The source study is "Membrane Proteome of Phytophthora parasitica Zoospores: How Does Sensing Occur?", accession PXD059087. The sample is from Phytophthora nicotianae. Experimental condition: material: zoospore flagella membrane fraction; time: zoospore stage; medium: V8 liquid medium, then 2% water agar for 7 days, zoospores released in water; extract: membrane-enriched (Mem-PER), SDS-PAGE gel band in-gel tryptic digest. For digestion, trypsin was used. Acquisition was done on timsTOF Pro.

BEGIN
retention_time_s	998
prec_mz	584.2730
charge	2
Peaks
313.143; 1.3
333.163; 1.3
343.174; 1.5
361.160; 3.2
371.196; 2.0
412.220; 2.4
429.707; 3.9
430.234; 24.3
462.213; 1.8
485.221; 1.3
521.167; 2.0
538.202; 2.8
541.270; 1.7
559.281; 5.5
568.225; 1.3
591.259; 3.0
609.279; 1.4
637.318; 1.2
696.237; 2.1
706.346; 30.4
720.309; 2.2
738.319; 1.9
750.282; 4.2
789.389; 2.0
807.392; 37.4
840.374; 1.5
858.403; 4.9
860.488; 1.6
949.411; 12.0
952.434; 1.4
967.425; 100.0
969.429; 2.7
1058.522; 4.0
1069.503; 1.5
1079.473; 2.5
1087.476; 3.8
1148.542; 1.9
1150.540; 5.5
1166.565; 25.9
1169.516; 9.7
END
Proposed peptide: SIC[Carbamidomethyl]TFEPN[Deamidated]AK - high
PTMs: carbamidomethylation on C3 and deamidation on N8
Precursor error: +3.1 ppm
Bond coverage: 5 of 9
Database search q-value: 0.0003
Precursor neutral mass: 1166.531 Da
Residues the ladder does not order: S1-I2, P7-K10
Fragment ions: a3 333.163, b3 361.160, y4-18 412.220, y4 430.234, b4 462.213, C[Carbamidomethyl]TFE internal 538.202, y5-18 541.270, y5 559.281, b5-18 591.259, b5 609.279, y6 706.346, b6-18 720.309, b6 738.319, y7-18 789.389, y7 807.392, y8-18 949.411, y8 967.425